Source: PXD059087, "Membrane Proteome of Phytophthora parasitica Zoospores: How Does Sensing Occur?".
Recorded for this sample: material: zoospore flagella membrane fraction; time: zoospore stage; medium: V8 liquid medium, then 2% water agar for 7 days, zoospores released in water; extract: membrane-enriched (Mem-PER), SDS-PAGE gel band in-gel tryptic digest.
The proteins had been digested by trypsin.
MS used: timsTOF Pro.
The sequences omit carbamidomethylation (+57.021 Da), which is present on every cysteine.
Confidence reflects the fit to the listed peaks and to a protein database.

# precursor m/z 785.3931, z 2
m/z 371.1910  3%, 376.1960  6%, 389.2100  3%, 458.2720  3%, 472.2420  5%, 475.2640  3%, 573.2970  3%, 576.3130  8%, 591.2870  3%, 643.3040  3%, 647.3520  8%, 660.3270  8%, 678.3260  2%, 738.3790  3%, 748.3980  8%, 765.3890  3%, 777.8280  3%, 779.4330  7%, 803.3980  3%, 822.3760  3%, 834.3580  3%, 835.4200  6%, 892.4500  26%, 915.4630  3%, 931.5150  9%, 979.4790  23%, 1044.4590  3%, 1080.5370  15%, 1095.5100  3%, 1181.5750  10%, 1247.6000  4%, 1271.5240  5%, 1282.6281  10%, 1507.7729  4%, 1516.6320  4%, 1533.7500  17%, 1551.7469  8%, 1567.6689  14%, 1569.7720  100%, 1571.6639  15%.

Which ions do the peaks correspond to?
1569.77 (prec) | 892.45 (y10) | 979.48 (y11) | 1080.54 (y12) | 1282.63 (y14) | 1181.58 (y13) | 647.35 (y7) | 660.33 (b7-H2O) | 748.40 (y8) | 576.31 (y6) | 835.42 (y9) | 376.20 (y4) | 472.24 (b5-H2O) | 1095.51 (b12) | 573.30 (b6-H2O) | 475.26 (y5) | 389.21 (b4) | 371.19 (b4-H2O) | 822.38 (b9) | 591.29 (b6) | 678.33 (b7)

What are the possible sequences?
SSLTTTSGSTATVSGGR 0.99

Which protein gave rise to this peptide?
Uncharacterized protein (L916_20610, W2HU90), residues 253 to 269 (not unique: other genes encoding it, 1).

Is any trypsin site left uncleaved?
It has none.